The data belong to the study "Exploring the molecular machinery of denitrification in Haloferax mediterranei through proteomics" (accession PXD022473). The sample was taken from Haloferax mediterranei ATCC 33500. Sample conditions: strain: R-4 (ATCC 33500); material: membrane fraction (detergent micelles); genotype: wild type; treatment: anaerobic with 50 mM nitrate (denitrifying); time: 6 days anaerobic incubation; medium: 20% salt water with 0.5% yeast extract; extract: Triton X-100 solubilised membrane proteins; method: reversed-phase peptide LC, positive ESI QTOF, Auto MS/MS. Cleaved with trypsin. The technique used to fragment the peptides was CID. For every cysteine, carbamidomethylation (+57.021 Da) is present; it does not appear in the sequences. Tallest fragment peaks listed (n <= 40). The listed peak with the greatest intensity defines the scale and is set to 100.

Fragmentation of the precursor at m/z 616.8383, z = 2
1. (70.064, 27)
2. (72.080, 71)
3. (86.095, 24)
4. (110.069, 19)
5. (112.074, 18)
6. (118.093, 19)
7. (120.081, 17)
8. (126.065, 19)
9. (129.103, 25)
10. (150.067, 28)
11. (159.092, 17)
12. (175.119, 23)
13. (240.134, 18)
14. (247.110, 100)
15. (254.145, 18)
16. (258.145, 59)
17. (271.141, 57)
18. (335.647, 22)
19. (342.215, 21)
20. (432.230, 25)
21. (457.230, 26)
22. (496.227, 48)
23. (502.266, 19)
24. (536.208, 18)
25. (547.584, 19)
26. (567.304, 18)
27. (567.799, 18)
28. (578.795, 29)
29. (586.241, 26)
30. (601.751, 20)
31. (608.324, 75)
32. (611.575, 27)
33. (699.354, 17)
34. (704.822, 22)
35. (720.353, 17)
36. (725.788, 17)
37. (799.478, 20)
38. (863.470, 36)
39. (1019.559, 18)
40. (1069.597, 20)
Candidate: VNGVSM[Oxidation]IELVR
Match confidence: 99%
Alternative assignments: none in contention
Mods: oxidation on M6
Molecular formula: C52H93N15O17S
Theoretical neutral mass: 1231.6595 Da
Error: +2.1 ppm
Intensity explained: 32%
Backbone bonds with an ion: 5 of 10
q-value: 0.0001
Protein's organism: Haloferax mediterranei
Order not shown by the fragments: S5-V10
Ions assigned: 72.080 immonium V, 86.095 immonium L/I, 175.119 y1, 271.141 b3, 567.304 y10^2, 608.324 precursor-NH3^2, 699.354 b7-H2O, 863.470 y7, 1019.559 y9, 1069.597 y10-CH4SO